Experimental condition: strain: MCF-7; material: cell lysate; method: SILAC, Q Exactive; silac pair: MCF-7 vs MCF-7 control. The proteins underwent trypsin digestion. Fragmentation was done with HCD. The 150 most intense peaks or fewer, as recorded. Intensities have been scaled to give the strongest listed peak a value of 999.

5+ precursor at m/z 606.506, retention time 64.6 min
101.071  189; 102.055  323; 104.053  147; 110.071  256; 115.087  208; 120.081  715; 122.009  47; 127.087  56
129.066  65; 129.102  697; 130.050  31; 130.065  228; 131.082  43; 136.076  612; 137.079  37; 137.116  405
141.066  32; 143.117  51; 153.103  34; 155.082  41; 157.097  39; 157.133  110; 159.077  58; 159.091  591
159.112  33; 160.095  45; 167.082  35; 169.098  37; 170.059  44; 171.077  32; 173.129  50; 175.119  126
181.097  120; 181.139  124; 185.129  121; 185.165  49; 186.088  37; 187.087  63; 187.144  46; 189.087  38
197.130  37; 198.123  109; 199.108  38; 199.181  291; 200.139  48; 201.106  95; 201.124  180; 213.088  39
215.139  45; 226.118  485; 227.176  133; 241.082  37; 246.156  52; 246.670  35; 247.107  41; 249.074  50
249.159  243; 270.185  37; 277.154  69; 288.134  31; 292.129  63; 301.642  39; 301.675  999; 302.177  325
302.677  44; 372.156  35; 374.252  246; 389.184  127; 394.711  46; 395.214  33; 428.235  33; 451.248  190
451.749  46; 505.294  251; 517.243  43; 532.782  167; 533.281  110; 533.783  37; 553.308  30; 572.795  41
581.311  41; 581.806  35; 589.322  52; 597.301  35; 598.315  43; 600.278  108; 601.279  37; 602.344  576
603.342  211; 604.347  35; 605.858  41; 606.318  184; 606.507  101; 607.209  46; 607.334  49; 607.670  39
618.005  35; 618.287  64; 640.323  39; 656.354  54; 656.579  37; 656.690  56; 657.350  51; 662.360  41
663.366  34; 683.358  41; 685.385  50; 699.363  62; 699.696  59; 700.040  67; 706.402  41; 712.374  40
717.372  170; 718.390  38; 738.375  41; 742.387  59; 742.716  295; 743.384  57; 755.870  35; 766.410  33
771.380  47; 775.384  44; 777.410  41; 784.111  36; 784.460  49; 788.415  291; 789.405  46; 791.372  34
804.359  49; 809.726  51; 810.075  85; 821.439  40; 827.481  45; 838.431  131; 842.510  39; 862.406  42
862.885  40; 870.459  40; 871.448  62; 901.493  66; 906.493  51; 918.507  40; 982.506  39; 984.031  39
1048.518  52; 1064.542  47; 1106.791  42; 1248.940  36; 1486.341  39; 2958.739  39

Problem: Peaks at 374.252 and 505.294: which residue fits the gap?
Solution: A difference of 131.042 is observed; it matches methionine (M), residue mass 131.040.

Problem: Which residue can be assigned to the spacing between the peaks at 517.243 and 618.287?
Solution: The gap equals 101.044 and corresponds to threonine (T), which has a residue mass of 101.048.

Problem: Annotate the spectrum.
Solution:
- 101.071: imm. Q
- 102.055: imm. E
- 104.053: imm. M
- 120.081: imm. F
- 136.076: imm. Y
- 137.079: imm. Y 13C
- 157.133: int. LA-CO
- 159.091: imm. W
- 160.095: imm. W 13C
- 175.119: y1+
- 185.129: int. LA
- 198.123: a2+
- 200.139: int. KA
- 213.088: int. DP
- 226.118: b2+
- 246.156: y2+
- 249.159: int. LY-CO
- 277.154: int. LY
- 288.134: int. TW
- 292.129: int. QY
- 301.675: y5++
- 302.177: y5++ 13C
- 302.677: y5++ 13C2
- 372.156: b3-NH3+
- 374.252: y3+
- 389.184: b3+
- 394.711: y7++
- 395.214: y7++ 13C
- 428.235: int. PMKA
- 451.248: y8++
- 451.749: y8++ 13C
- 505.294: y4+
- 517.243: b4+
- 532.782: y9++
- 533.281: y9++ 13C
- 533.783: y9++ 13C2
- 589.322: y10++
- 600.278: b5-H2O+
- 601.279: b5-H2O+ 13C
- 602.344: y5+
- 603.342: y5+ 13C
- 604.347: y5+ 13C2
- 606.507: parent^5
- 618.287: b5+
- 656.354: y17+++
- 656.690: y17+++ 13C
- 699.363: y18+++
- 699.696: y18+++ 13C
- 717.372: y6+
- 742.387: y19+++
- 771.380: b19+++
- 788.415: y7+
- 804.359: b6+
- 809.726: b20+++
- 901.493: y8+
- 984.031: y17++
- 1064.542: y9+

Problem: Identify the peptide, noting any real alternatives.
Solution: PQYQTWEEFSRAAEKLYLADPMKAR (0.99)

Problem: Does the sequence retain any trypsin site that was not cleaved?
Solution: 3, namely after R11, K15 and K23.